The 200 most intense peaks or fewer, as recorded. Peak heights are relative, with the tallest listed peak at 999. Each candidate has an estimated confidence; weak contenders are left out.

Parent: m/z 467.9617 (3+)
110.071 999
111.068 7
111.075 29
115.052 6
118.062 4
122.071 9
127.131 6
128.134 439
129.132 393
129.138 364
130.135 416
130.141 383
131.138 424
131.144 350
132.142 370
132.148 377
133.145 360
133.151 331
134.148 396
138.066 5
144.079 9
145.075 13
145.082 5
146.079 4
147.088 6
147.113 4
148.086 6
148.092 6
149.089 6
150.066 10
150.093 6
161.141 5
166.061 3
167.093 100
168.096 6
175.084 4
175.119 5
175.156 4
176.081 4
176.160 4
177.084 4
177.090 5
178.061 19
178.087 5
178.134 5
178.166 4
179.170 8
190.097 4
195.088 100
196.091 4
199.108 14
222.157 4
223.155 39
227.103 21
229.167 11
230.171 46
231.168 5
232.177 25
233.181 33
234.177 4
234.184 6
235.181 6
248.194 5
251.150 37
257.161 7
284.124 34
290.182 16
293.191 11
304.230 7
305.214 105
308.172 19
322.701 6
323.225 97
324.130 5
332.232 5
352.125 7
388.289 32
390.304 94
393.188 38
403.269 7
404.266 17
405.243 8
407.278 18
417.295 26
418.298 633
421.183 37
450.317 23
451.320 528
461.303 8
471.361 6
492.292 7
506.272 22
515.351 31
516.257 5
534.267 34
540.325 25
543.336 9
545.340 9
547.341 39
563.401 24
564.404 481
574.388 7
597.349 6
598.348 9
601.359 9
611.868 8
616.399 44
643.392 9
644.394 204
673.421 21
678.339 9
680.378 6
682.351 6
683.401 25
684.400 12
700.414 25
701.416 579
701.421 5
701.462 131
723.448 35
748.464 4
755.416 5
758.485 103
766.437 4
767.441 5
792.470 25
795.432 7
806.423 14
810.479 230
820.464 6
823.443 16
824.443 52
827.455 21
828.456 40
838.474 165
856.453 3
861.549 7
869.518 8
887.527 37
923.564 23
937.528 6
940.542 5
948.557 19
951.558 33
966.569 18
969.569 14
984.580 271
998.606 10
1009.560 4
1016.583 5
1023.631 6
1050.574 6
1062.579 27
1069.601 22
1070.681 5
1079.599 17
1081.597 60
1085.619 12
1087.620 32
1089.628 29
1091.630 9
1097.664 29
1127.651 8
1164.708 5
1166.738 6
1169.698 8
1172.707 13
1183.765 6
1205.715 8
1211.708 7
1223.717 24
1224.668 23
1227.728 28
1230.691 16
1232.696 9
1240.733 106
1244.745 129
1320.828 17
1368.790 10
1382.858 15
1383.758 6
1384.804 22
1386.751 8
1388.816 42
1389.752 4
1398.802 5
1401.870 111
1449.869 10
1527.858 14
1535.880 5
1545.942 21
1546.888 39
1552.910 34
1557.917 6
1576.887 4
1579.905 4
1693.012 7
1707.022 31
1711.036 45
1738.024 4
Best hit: [TMTpro]-LPEGHLK[TMTpro] (confidence 99%)
Mods: a TMTpro tag on the N-terminus and a TMTpro tag on K7
Elemental formula: C52[13C]14H110N12[15N]4O16
Theoretical neutral mass: 1400.8637 Da
Error: -0.3 ppm
Bond coverage: 6 of 6
From protein: Heat shock 70 kDa protein 12A (Hspa12a, A0A8I6A691)
Residues: 346-352
Protein's organism: Rattus norvegicus
Measured neutral mass: 1400.863 Da
Residues whose order the peaks leave open: none
Fragment assignments:
H immonium: 110.07
H immonium iso1: 111.08
reporter: 127.13
reporter: 128.13
reporter: 129.13
reporter: 129.14
reporter: 130.14
reporter: 130.14
reporter: 131.14
reporter: 131.14
reporter: 132.14
reporter: 132.15
reporter: 133.15
reporter: 133.15
reporter: 134.15
int(GH-CO): 167.09
int(GH-CO) iso1: 168.10
int(GH): 195.09
int(GH) iso1: 196.09
int(PE-CO): 199.11
int(HL-CO): 223.16
int(PE): 227.10
int(HL): 251.15
int(PEG): 284.12
intact tag: 305.21
int(GHL): 308.17
int(EGH): 324.13
a1+: 390.30
b1+: 418.30
int(PEGH): 421.18
y1+: 451.32
b2+: 515.35
int(PEGHL): 534.27
y2+: 564.40
a3+: 616.40
b3+: 644.39
a4+: 673.42
b4-H2O+: 683.40
b4-H2O+ iso1: 684.40
b4+: 701.42
y3+: 701.46
y4+: 758.49
a5+: 810.48
b5-H2O+: 820.46
b5+: 838.47
y5-H2O+: 869.52
y5+: 887.53
a6+: 923.56
b6+: 951.56
y6-H2O+: 966.57
y6+: 984.58
parent+: 1401.87

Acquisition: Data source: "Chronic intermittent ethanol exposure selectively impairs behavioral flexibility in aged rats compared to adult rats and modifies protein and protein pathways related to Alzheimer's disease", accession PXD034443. The biological source of the sample is Rattus norvegicus. Sample conditions: material: hippocampus; time: aged (70 weeks old at start); tmt mix: ethanol gavage and water gavage rats; fraction: 7. Enzyme: trypsin. Run on Q Exactive HF.